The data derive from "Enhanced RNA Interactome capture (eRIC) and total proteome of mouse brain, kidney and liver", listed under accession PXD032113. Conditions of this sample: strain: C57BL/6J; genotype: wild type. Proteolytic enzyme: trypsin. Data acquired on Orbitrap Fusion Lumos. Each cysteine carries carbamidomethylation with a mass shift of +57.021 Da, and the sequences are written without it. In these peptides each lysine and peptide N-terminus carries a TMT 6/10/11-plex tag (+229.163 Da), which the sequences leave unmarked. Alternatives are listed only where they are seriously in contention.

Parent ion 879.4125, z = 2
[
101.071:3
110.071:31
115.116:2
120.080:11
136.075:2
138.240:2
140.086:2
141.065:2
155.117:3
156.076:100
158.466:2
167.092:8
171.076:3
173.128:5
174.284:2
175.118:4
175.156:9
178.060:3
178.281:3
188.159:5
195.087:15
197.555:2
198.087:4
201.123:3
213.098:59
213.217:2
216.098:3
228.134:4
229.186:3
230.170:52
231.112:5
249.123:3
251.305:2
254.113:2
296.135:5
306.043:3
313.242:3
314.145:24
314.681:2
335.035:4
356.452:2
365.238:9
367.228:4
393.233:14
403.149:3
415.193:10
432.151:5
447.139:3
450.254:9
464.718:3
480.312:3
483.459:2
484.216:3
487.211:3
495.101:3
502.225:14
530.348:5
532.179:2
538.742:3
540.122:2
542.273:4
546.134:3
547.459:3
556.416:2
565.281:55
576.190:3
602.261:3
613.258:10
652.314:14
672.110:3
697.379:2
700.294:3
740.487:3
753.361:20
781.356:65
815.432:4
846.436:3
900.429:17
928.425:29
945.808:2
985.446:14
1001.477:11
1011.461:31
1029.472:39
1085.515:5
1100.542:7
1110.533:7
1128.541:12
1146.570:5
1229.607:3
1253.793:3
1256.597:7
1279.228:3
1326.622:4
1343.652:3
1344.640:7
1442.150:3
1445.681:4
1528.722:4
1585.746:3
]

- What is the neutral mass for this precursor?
  1756.810 Da; that is (m/z − 1.00728) times 2.

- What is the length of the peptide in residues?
  14 amino acid residues.

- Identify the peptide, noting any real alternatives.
  YGDSEFTVQSTTGH
ID confidence: confident, 99%
Not ruled out: none close

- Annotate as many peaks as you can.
  156.076 (y1) | 781.356 (b5) | 213.098 (y2) | 565.281 (b3) | 230.170 (whole tag) | 1029.472 (b7) | 110.071 (imm H) | 1011.461 (b7-H2O) | 928.425 (b6) | 314.145 (y3) | 753.361 (a5) | 900.429 (a6) | 195.087 (y2-H2O) | 652.314 (b4) | 393.233 (b1) | 502.225 (y5) | 1128.541 (b8) | 120.080 (imm F) | 1001.477 (a7) | 415.193 (y4) | 613.258 (y6-NH3) | 365.238 (a1) | 450.254 (b2) | 1100.542 (a8) | 1110.533 (b8-H2O) | 1256.597 (b9) | 173.128 (int. TV-CO) | 231.112 (int. FT-H2O) | 296.135 (y3-H2O) | 228.134 (int. VQ) | 198.087 (int. QS-H2O) | 216.098 (int. QS) | 201.123 (int. TV) | 484.216 (y5-H2O) | 249.123 (int. FT) | 101.071 (imm Q) | 136.075 (imm Y)

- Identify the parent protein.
  Heterogeneous nuclear ribonucleoprotein F (Hnrnpf, Q9Z2X1), residues 276 to 289.

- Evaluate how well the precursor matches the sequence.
  The error is -0.1 ppm relative to the theoretical m/z of 879.4126.

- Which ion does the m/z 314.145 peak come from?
  That's y3 at m/z 314.145, in other words the last 3 residues (TGH), charge 1+.

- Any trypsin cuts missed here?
  No.